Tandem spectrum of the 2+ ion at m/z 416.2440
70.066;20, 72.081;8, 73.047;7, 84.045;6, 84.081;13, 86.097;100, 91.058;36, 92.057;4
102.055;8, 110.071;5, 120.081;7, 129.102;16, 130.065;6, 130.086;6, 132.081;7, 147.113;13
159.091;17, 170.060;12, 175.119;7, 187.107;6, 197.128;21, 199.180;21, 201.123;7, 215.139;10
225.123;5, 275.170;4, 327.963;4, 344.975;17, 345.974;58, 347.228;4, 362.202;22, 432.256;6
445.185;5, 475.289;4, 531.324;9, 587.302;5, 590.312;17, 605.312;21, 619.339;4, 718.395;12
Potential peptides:
#1 LLEESIK, 85%
Modifications: none | Calculated mass: 830.4749 Da | Error: -1.8 ppm | Backbone bonds with an ion: 4 of 6 | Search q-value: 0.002 | Taxon: Nitrososphaera viennensis | Order not shown by the fragments: S5-I6
Peak identities:
* 147.113 = y1
* 347.228 = y3
* 605.312 = y5
* 718.395 = y6
* 129.102 = y1-H2O
* 130.086 = y1-NH3
* 587.302 = y5-H2O
* 199.180 = a2
* 84.045 = imm. E-H2O
* 84.081 = imm. K-NH3
* 86.097 = imm. L/I
* 102.055 = imm. E

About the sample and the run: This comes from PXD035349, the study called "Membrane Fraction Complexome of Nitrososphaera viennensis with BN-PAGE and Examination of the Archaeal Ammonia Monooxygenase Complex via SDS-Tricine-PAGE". The sample was taken from Nitrososphaera viennensis EN76. Conditions of this sample: strain: EN76; material: membrane fraction; medium: freshwater medium with ammonium chloride and pyruvate; setting: continuous bioreactor culture; extract: n-dodecyl-beta-D-maltoside solubilised membrane proteins, gel bands. Proteolysis was carried out with trypsin. What were the spectra measured on? Q Exactive HF. Note that fragments of known charge are reported as if singly charged.